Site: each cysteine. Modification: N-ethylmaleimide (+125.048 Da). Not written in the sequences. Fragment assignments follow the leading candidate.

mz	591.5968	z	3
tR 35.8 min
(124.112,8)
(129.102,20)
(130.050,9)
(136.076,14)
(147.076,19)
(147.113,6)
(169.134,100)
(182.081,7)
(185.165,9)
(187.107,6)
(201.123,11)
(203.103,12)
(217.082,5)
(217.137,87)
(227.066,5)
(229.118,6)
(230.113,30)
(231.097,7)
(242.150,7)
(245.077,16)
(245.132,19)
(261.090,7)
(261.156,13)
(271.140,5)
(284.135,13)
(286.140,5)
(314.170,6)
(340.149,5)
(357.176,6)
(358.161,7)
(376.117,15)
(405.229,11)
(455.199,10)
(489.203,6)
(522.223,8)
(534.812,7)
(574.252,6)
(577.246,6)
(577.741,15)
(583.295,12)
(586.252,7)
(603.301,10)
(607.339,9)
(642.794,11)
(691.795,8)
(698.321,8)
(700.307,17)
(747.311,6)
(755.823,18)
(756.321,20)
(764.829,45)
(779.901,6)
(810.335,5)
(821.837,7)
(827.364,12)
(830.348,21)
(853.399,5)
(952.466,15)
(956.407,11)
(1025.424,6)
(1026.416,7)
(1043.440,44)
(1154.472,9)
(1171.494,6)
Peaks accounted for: 147.08 = y1, 284.14 = y2, 455.20 = y4, 583.30 = y5, 698.32 = y6, 827.36 = y7, 956.41 = y8, 1043.44 = y9, 522.22 = y9^2, 1171.49 = y10, 586.25 = y10^2, 642.79 = y11^2, 700.31 = y12^2, 764.83 = y13^2, 830.35 = y14^2, 245.13 = b2, 489.20 = b4, 130.05 = y1-NH3, 810.34 = y7-NH3, 1025.42 = y9-H2O, 1026.42 = y9-NH3, 1154.47 = y10-NH3, 577.25 = y10-H2O^2, 577.74 = y10-NH3^2, 691.80 = y12-NH3^2, 755.82 = y13-H2O^2, 756.32 = y13-NH3^2, 821.84 = y14-NH3^2, 217.14 = a2, 201.12 = internal DL-CO, 217.08 = internal SE, 227.07 = internal ED-H2O, 229.12 = internal DL, 242.15 = internal LQ, 245.08 = internal ED, 261.09 = internal ME, 340.15 = internal EDL-H2O, 357.18 = internal DLQ, 358.16 = internal EDL, 376.12 = internal MED
Likeliest peptide: LMEDLQSEEDKGNHQ (99%)
PTMs: none
Share of listed intensity explained: 63%
Bonds covered: 13 of 14
Protein: Myosin-4 (unc-54, P02566)
Taxon: Caenorhabditis elegans
Precursor neutral mass: 1771.769 Da
Cleavage: one end was not made by the enzyme

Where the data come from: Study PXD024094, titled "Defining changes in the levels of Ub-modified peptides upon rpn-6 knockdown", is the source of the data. Derived from Caenorhabditis elegans. Recorded for this sample: material: whole worms; genotype: wild type; time: day 5 of adulthood; extract: diGly (K-ε-GG) peptide enrichment; treatment: rpn-6 RNAi. The digestion used trypsin. MS instrument: Q Exactive HF | fragmentation: HCD.